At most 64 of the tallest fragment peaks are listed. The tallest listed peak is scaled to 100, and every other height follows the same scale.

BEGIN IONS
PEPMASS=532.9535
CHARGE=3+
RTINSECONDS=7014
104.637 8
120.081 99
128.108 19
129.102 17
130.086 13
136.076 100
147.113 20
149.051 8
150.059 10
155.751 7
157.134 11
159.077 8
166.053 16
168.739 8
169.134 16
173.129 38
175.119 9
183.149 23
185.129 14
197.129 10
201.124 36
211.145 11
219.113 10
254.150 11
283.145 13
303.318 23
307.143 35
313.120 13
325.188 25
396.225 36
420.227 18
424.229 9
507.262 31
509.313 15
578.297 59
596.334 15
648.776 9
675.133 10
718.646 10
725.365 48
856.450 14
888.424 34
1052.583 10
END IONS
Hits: {"VTPLNALYFASLC[Carbamidomethyl]K": 0.99}
Modifications: carbamidomethylation on C13
Precursor error: +0.3 ppm
Peptide ends: one end was not made by the enzyme
Residues whose order the peaks leave open: V1-T2, P3-A6
Identified fragments:
* 120.081 = imm(F)
* 129.102 = y1-18
* 130.086 = y1-17
* 136.076 = imm(Y)
* 147.113 = y1
* 157.134 = internal AL-28
* 159.077 = internal AS
* 173.129 = a2
* 183.149 = internal PL-28
* 185.129 = internal AL
* 201.124 = b2
* 211.145 = internal PL
* 219.113 = internal FA
* 307.143 = y2
* 325.188 = internal PLN
* 396.225 = internal PLNA
* 420.227 = y3
* 507.262 = y4
* 578.297 = y5
* 596.334 = b6
* 725.365 = y6
* 888.424 = y7

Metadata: The digest was prepared with trypsin. Frag. method: HCD.